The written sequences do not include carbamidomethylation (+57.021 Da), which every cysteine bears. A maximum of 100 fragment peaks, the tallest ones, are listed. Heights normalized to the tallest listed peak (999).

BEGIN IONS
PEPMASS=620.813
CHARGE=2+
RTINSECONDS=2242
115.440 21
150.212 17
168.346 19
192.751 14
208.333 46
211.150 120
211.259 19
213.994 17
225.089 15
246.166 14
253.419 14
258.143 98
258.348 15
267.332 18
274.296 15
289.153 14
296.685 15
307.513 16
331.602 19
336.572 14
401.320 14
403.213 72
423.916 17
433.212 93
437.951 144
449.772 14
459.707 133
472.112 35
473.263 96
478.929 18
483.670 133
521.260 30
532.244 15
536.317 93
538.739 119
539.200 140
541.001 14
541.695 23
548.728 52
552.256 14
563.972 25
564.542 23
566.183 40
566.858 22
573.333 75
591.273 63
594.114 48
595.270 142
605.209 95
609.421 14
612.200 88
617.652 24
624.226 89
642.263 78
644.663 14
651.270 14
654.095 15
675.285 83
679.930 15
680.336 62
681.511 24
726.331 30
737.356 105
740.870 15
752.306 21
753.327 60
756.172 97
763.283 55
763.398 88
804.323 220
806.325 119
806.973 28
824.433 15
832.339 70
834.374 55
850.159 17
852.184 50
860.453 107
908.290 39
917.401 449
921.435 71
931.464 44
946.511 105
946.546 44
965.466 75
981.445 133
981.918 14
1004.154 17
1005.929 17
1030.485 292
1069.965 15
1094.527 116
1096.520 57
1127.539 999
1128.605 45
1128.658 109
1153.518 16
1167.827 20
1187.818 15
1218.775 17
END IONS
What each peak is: 258.143 -> y2-H2O, 680.336 -> b5, 737.356 -> b6, 753.327 -> PILY[Phospho]GE internal, 804.323 -> y6, 917.401 -> y7, 965.466 -> b8, 1030.485 -> y8, 1094.527 -> b9, 1127.539 -> y9
Sequence: IPILY[Phospho]GEVEK 0.99
Monoisotopic mass: 1239.6152 Da | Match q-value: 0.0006 | Residues the ladder does not order: E7-V8

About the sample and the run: The sample originates from Homo sapiens. Recorded for this sample: strain: HEK293T; material: cell lysate; extract: TiO2 phosphopeptide enrichment. The proteins were cleaved with trypsin.